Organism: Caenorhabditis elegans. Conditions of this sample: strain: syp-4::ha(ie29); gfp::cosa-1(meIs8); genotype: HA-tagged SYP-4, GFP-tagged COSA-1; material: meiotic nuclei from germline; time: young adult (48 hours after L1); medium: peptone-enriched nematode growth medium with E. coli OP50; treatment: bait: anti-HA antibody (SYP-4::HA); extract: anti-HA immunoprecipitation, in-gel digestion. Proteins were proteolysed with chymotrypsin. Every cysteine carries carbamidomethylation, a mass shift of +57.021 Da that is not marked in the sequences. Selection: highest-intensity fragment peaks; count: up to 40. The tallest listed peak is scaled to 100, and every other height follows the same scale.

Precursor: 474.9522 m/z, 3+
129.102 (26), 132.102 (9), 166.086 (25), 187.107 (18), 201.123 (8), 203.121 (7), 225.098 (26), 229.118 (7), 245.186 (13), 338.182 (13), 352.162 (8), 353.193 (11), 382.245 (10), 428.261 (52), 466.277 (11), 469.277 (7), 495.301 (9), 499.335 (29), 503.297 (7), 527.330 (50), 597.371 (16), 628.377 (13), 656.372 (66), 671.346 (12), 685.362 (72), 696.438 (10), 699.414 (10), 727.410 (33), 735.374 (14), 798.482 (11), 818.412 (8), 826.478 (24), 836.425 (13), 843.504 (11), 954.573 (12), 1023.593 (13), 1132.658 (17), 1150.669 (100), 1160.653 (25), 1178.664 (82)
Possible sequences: {"RITGVEAVKSHIL": "secure, 99%"}
Modifications: none | Formula: C63H111N19O18 | Monoisotopic mass: 1421.8354 Da | Precursor error: -0.5 ppm | Share of listed intensity explained: 73% | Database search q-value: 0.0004 | Protein match: T-complex protein 1 subunit epsilon (cct-5, P47209) | Organism: Caenorhabditis elegans | Peptide ends: one end was not made by the enzyme | Order not fixed by the main ion series: R1-G4
Fragment ions:
y1: 132.102
y2: 245.186
y3: 382.245
y4: 469.277
y5: 597.371
y6: 696.438
b4: 428.261
b5: 527.330
b6: 656.372
b7: 727.410
b8: 826.478
b9: 954.573
b11: 1178.664
b10-H2O: 1023.593
b11-H2O: 1160.653
a5: 499.335
a6: 628.377
a7: 699.414
a8: 798.482
a11: 1150.669
internal-VE-CO: 201.123
internal-SH: 225.098
internal-VE: 229.118
internal-SHI: 338.182
internal-KSH: 353.193
internal-KSHI: 466.277